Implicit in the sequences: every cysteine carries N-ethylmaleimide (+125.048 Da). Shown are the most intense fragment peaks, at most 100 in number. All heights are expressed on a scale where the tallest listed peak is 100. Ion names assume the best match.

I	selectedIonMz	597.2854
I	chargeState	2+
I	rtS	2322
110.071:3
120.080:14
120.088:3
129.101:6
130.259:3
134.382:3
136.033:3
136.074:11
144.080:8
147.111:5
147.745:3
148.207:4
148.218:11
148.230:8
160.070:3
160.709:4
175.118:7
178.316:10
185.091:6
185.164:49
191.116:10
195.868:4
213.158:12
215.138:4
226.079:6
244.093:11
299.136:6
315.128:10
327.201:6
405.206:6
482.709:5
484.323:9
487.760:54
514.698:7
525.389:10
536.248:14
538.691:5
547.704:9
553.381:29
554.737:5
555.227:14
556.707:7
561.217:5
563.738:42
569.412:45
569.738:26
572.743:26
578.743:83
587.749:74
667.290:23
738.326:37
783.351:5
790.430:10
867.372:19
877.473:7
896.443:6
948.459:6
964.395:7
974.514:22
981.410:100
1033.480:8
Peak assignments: y1 at 175.118, y3 at 405.206, y4 at 536.248, y5 at 667.290, y6 at 738.326, y7 at 867.372, y8 at 981.410, b2 at 213.158, b3 at 327.201, y8-NH3 at 964.395, a2 at 185.164, NEA internal at 315.128
Possible identities:
1) VINEAMMTER	99%
PTMs: none
Formula: C48H84N14O17S2
Monoisotopic mass: 1192.5580 Da
Bonds covered: 7 of 9

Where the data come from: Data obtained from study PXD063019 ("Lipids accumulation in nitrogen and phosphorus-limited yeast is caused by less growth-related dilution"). The study covers Yarrowia lipolytica and Rhodotorula toruloides. Experimental condition: strain: IFO0880; material: cells; method: label-free data-dependent acquisition, Orbitrap Fusion Lumos. enzyme=trypsin. The data were collected using HCD fragmentation.